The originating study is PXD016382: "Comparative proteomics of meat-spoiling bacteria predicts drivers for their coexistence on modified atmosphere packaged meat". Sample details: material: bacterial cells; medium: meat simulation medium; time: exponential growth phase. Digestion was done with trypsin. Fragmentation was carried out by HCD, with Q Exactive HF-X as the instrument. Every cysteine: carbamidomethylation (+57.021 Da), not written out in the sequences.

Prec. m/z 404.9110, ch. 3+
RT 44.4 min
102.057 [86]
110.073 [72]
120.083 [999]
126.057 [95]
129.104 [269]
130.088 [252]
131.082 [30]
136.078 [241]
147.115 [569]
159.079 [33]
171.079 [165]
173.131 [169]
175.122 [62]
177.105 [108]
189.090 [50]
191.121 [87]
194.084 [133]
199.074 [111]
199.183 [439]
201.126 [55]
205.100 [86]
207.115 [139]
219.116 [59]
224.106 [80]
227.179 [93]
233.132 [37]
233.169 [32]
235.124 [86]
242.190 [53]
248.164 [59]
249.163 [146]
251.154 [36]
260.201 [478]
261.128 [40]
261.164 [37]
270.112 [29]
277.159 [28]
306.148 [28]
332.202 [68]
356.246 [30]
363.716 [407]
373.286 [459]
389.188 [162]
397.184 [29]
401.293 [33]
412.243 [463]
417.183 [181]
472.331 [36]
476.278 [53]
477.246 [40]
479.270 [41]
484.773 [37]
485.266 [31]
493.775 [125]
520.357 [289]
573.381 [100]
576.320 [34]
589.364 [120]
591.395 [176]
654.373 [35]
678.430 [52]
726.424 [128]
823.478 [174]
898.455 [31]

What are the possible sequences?
LIYPHLEVTK (99%)

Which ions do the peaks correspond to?
147.115: y1, 248.164: y2, 476.278: y4, 589.364: y5, 726.424: y6, 363.716: y6^2+, 823.478: y7, 412.243: y7^2+, 493.775: y8^2+, 227.179: b2, 129.104: y1-H2O, 130.088: y1-NH3, 484.773: y8-H2O^2+, 485.266: y8-NH3^2+, 199.183: a2, 479.270: internal HLEV, 576.320: internal PHLEV, 102.057: imm E, 110.073: imm H, 136.078: imm Y

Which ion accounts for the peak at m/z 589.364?
The peak at m/z 589.364 is assigned to y5, which represents the last 5 residues (LEVTK), charge 1+.

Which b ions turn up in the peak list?
b2.

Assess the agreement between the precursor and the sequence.
m/z (calc) = 404.9044; error = +16.3 ppm.